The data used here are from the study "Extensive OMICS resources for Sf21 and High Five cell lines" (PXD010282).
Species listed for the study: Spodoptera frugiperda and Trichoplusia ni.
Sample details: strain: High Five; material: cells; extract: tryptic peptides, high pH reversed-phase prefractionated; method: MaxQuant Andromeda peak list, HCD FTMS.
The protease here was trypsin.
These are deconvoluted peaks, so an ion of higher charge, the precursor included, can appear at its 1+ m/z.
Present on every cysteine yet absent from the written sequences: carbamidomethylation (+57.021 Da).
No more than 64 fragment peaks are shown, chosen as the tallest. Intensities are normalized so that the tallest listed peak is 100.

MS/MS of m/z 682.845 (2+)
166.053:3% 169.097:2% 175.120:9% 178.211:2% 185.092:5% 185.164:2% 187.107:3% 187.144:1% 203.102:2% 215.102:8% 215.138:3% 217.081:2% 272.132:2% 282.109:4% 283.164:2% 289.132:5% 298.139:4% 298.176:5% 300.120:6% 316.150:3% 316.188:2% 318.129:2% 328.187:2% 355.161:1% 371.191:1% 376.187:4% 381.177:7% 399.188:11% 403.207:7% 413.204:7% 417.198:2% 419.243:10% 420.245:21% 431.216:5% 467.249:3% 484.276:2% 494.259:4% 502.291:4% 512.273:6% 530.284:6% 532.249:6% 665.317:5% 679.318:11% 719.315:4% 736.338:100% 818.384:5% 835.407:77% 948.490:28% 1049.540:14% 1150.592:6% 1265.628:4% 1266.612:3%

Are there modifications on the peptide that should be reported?
None to report.

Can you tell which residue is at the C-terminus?
R, that is, arginine.

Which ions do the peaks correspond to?
y1 +R: 175.12
y3 +NN: 403.21
y4 +E: 532.25
y5 +F: 679.32
y6 +G: 736.34
y7 +V: 835.41
y8 +L: 948.49
y9 +T: 1049.54
y10 +T: 1150.59
y11 +D: 1265.63
b2 +VD: 215.10
b3 +T: 316.15
b4 +T: 417.20
b5 +L: 530.28
y2-NH3: 272.13
y6-NH3: 719.32
y7-NH3: 818.38
b3-H2O: 298.14
b4-H2O: 399.19
b5-H2O: 512.27
a2: 187.11
a5: 502.29
int. TT-H2O: 185.09
int. TL-CO: 187.14
int. TT: 203.10
int. TL: 215.14
int. DT: 217.08
int. TTL-H2O: 298.18
int. DTT-H2O: 300.12
int. TTL: 316.19
int. DTT: 318.13
int. DTTL: 431.22

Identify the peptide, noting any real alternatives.
VDTTLVGFENNR [very high]

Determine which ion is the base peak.
The annotation at m/z 736.338 is y6, which stands for the last 6 residues (GFENNR), charge 1+.